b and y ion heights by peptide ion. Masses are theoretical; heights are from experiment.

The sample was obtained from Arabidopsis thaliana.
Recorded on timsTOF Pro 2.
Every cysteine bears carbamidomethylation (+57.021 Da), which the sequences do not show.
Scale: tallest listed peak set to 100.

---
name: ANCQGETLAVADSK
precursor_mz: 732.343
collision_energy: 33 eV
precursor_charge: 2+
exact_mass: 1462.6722
MZ: [234.145, 346.118, 420.209, 474.177, 519.277, 590.314, 660.241, 703.398, 761.288, 804.446, 874.372, 933.489, 945.409, 990.510, 1118.569, 1278.599]
height: [84, 100, 32, 93, 65, 64, 31, 50, 60, 53, 36, 8, 54, 50, 48, 28]
label: ["y(2)", "b(3)", "y(4)", "b(4)", "y(5)", "y(6)", "b(6)", "y(7)", "b(7)", "y(8)", "b(8)", "y(9)", "b(9)", "y(10)", "y(11)", "y(12)"]

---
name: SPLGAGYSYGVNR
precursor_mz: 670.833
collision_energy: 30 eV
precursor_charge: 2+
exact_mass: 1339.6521
MZ: [426.235, 646.320, 695.347, 858.410, 915.432, 986.469, 1043.490, 1156.575, 1166.548]
height: [65, 100, 42, 61, 76, 54, 46, 84, 65]
label: ["b(5)", "b(7)", "y(6)", "y(7)", "y(8)", "y(9)", "y(10)", "y(11)", "b(12)"]

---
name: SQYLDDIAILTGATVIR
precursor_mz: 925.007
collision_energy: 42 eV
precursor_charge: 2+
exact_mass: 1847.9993
MZ: [616.378, 717.425, 722.299, 830.509, 906.420, 943.594, 1014.631, 1127.715, 1242.742, 1357.769]
height: [95, 100, 63, 97, 92, 53, 71, 17, 45, 29]
label: ["y(6)", "y(7)", "b(6)", "y(8)", "b(8)", "y(9)", "y(10)", "y(11)", "y(12)", "y(13)"]

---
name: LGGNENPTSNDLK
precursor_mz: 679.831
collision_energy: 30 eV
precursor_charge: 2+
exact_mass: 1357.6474
MZ: [260.197, 471.220, 576.299, 677.346, 774.399, 888.442, 1017.485, 1099.465, 1245.571]
height: [85, 77, 58, 81, 100, 72, 37, 59, 19]
label: ["y(2)", "b(5)", "y(5)", "y(6)", "y(7)", "y(8)", "y(9)", "b(11)", "y(12)"]

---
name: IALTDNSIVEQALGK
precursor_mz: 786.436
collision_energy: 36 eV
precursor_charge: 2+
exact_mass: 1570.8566
MZ: [317.218, 388.255, 399.260, 514.287, 516.314, 628.330, 645.357, 744.425, 828.446, 857.509, 927.515, 944.541, 1058.584, 1173.611, 1184.616, 1255.653, 1274.659, 1387.743]
height: [42, 100, 92, 85, 55, 57, 86, 76, 66, 56, 15, 35, 49, 52, 71, 70, 43, 36]
label: ["y(3)", "y(4)", "b(4)", "b(5)", "y(5)", "b(6)", "y(6)", "y(7)", "b(8)", "y(8)", "b(9)", "y(9)", "y(10)", "y(11)", "b(11)", "b(12)", "y(12)", "y(13)"]